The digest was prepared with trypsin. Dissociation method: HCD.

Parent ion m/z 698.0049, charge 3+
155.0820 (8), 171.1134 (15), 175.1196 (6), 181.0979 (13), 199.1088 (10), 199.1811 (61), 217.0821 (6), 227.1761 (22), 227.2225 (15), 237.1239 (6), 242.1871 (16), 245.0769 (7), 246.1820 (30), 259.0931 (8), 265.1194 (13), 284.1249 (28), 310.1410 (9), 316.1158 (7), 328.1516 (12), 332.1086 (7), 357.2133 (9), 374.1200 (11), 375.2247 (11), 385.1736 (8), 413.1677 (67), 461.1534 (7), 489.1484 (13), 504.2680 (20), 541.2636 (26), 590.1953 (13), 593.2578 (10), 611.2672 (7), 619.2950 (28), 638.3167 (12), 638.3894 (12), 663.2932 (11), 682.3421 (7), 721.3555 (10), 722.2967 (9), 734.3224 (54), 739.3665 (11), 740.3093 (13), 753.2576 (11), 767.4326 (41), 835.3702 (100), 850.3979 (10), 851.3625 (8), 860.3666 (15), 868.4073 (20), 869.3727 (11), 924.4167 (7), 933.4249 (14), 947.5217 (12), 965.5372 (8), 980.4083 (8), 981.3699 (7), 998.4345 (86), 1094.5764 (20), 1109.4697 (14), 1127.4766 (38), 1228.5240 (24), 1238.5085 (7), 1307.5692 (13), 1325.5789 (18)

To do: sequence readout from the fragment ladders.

Precursor neutral mass is 2090.993 Da (m/z 698.0049, charge state 3+).

y ions, from the C-terminus, starting at water plus a proton (19.018):
y2 246.1820: +227.1642 = a gap, perhaps K + V
y3 375.2247: +129.0427 = E
y4 504.2680: +129.0433 = E
y5 619.2950: +115.0270 = D
y6 734.3224: +115.0274 = D
y7 835.3702: +101.0478 = T
y8 998.4345: +163.0643 = Y
y9 1127.4766: +129.0421 = E
y10 1228.5240: +101.0474 = T
y11 1325.5789: +97.0549 = P
Last y ion to MH+: 766.42 = a gap, left open

For the b series, read from the N-terminus and start from a proton (1.007):
b2 227.1761: +226.1688 = possibly L/I + L/I
b? 638.3894: +411.2133 = a gap, left open
b? 767.4326: +129.0432 = E
b? 965.5372: +198.1046 = a gap, perhaps P + T
b? 1094.5764: +129.0392 = E

So far the sequence reads [226.1688 Da][411.2133 Da]EPTEYTDDEE[227.1642 Da], with masses in place of the unread parts.

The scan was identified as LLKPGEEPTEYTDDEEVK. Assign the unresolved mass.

LL weighs 226.168, for the gap of 226.1688.
KPGE weighs 411.212, for the gap of 411.2133.
VK weighs 227.163, for the gap of 227.1642.
Total: 2090.990 Da calculated, 2090.993 Da from the precursor.

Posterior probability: 99%
Ion assignments:
155.0820  internal-PG
171.1134  internal-PT-28
181.0979  internal-PT-18
199.1088  internal-PT
199.1811  a2
217.0821  internal-TD
227.1761  b2
237.1239  internal-YT-28
242.1871  internal-LK
245.0769  internal-DE
246.1820  y2
259.0931  internal-EE
265.1194  internal-YT
284.1249  internal-PGE
310.1410  internal-EPT-18
316.1158  internal-GEE
328.1516  internal-EPT
332.1086  internal-TDD
357.2133  y3-18
374.1200  internal-DEE
375.2247  y3
413.1677  internal-PGEE
461.1534  internal-TDDE
489.1484  internal-DDEE
504.2680  y4
611.2672  internal-PGEEPT
619.2950  y5
638.3894  b6
663.2932  y11^2
734.3224  y6
767.4326  b7
835.3702  y7
850.3979  b15-18^2
860.3666  y15-18^2
869.3727  y15^2
924.4167  y16-18^2
933.4249  y16^2
947.5217  b9-18
965.5372  b9
998.4345  y8
1094.5764  b10
1109.4697  y9-18
1127.4766  y9
1228.5240  y10
1307.5692  y11-18
1325.5789  y11